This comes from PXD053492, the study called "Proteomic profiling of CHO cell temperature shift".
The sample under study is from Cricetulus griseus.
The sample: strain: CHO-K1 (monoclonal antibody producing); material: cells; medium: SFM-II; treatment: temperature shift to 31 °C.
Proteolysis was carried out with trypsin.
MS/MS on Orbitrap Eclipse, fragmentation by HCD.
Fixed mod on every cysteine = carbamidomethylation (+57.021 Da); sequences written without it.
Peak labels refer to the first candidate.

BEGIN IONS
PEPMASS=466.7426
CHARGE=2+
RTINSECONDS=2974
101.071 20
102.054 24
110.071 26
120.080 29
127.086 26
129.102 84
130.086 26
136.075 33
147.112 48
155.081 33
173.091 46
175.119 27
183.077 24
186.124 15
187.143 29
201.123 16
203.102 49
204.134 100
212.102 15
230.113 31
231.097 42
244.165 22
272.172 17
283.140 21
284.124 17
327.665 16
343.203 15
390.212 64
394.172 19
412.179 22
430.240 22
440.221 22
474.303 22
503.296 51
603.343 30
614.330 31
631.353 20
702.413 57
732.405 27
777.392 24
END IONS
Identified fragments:
101.071  imm Q
102.054  a1
129.102  y1-H2O
130.086  y1-NH3
147.112  y1
173.091  a2
183.077  b2-H2O
186.124  y2-H2O
204.134  y2
284.124  b3-H2O
390.212  y3
412.179  b4-H2O
503.296  y4
614.330  y5-NH3
631.353  y5
732.405  y6
Assignment: EATQLWGK [99%]
Modified residues: none; Error: -6.1 ppm; Matched intensity: 49%; Backbone bonds with an ion: 6 of 7; Neutral mass: 931.471 Da